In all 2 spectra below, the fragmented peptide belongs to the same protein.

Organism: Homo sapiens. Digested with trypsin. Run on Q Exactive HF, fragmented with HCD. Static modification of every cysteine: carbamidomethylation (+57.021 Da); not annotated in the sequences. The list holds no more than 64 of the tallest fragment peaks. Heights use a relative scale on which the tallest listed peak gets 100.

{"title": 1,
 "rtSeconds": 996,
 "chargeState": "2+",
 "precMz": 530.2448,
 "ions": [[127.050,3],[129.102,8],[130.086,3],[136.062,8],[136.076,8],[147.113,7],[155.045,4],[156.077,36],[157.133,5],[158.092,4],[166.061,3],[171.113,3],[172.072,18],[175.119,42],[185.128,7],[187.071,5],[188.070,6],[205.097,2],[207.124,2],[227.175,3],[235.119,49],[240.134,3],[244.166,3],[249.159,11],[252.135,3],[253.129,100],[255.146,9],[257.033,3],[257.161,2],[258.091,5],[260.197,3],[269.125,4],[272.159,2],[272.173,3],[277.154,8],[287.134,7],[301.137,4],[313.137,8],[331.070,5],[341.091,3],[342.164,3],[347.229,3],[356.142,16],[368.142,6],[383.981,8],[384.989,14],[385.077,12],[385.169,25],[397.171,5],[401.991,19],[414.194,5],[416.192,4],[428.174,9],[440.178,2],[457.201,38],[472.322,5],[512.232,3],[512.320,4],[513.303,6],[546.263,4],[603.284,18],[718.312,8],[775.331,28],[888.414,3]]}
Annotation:
| m/z | ion |
|---|---|
| 175.119 | y1 +R |
| 546.263 | y6 |
| 603.284 | y7 +G |
| 718.312 | y8 +D |
| 775.331 | y9 +G |
| 888.414 | y10 +I |
| 172.072 | b2 +GN |
| 457.201 | b5 +IGD |
| 158.092 | y1-NH3 |
| 155.045 | b2-NH3 |
| 440.178 | b5-NH3 |
| 257.161 | a3 |
Rank 1: GNIGDGGGAADR
Assignment confidence: very strong

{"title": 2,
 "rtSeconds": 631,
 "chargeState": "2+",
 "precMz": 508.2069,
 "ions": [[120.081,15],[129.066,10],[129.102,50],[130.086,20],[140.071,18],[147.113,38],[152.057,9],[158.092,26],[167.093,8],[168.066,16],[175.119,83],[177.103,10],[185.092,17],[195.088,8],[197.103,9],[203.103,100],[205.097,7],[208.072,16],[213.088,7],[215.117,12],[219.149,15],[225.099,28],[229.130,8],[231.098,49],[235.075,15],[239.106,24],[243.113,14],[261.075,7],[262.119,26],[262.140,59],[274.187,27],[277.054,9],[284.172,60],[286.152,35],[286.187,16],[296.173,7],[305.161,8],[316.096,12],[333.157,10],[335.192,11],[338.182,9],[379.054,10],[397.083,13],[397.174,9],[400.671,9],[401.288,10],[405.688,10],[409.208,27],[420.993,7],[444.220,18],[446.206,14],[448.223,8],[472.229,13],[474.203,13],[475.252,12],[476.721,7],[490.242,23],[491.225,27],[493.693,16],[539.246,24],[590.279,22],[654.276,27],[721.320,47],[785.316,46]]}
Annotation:
| m/z | ion |
|---|---|
| 147.113 | y1 +K |
| 335.192 | y3 +ST |
| 539.246 | y5 +GM(ox) |
| 654.276 | y6 +D |
| 785.316 | y7 +M |
| 231.098 | b2 +TE |
| 129.102 | y1-H2O |
| 130.086 | y1-NH3 |
| 475.252 | y5-CH4SO |
| 590.279 | y6-CH4SO |
| 721.320 | y7-CH4SO |
| 213.088 | b2-H2O |
| 203.103 | a2 |
Rank 1: TEMDGM(ox)STK
Assignment confidence: very strong

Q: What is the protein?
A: Transitional endoplasmic reticulum ATPase (VCP, P55072).

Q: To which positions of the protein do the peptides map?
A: GNIGDGGGAADR (588-599), TEMDGMSTK (606-614).

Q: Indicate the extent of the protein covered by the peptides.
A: Of the 806 residues in the protein, the peptides cover 21, or 3%.